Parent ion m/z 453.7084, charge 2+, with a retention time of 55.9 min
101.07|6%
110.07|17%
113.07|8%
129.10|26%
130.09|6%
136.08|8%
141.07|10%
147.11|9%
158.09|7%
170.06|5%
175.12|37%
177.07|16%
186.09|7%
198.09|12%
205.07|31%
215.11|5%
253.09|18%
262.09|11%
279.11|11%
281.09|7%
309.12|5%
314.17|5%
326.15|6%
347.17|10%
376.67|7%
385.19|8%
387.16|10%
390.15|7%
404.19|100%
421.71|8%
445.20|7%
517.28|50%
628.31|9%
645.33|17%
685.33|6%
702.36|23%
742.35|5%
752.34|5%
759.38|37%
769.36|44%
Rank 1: M(+15.99)GGQLGGDR
Probability correct: 0.99
Could also be: n/a
Precursor error: -0.3 ppm
Intensity explained: 70%
Bond coverage: 7 of 8
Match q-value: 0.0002
Observed mass: 905.402 Da
Ions assigned: 404.19 is y4, 517.28 is y5, 759.38 is y8, 175.12 is y1, 205.07 is b2, 702.36 is y7, 645.33 is y6, 177.07 is a2, 198.09 is b3-CH4SO, 262.09 is b3, 141.07 is b2-CH4SO, 387.16 is y4-NH3, 347.17 is y3, 628.31 is y6-NH3, 421.71 is prec-CH4SO^2, 445.20 is prec-NH3^2, 158.09 is y1-NH3, 186.09 is internal GQ, 390.15 is b4, 101.07 is immonium Q, 685.33 is y7-NH3, 326.15 is b4-CH4SO, 314.17 is y6-H2O^2, 742.35 is y8-NH3

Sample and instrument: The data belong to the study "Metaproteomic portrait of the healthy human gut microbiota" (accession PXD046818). Conditions of this sample: organism: human gut metagenome; material: feces; clinical group: healthy. Protein cleavage by trypsin. The measurements used orbitrap as the mass spectrometer and HCD for fragmentation.